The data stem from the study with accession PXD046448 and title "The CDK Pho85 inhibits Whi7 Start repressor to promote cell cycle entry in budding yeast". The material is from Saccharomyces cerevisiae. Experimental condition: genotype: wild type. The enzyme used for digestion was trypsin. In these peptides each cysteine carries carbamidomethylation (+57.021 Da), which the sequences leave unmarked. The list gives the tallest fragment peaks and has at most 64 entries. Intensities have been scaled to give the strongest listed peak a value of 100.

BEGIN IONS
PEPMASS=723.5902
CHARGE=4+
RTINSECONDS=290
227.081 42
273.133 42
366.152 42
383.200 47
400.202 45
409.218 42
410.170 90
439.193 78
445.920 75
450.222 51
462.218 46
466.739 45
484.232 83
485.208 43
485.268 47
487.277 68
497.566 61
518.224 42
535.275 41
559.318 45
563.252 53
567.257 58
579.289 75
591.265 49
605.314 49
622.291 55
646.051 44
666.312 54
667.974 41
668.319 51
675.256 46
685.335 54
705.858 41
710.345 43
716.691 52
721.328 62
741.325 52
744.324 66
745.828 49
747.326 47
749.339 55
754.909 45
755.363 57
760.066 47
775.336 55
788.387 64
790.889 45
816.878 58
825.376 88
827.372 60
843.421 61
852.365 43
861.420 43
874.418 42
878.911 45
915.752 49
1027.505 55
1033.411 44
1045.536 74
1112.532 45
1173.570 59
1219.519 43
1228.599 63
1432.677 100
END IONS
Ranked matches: {"NWVERNSYSCSVVHEGLHNHHTTK": "90%"}
Formula: C123H183N41O39S | Calculated mass: 2890.3318 Da | Precursor mass error: -0.0 ppm | Explained intensity: 15% | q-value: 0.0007
Matched peaks: 273.133 a2; 400.202 b3; 605.314 y5-H2O; 668.319 b5-NH3; 685.335 b5; 788.387 y20 3+; 874.418 y7; 915.752 b23 3+; 1027.505 y9-NH3; 1173.570 y10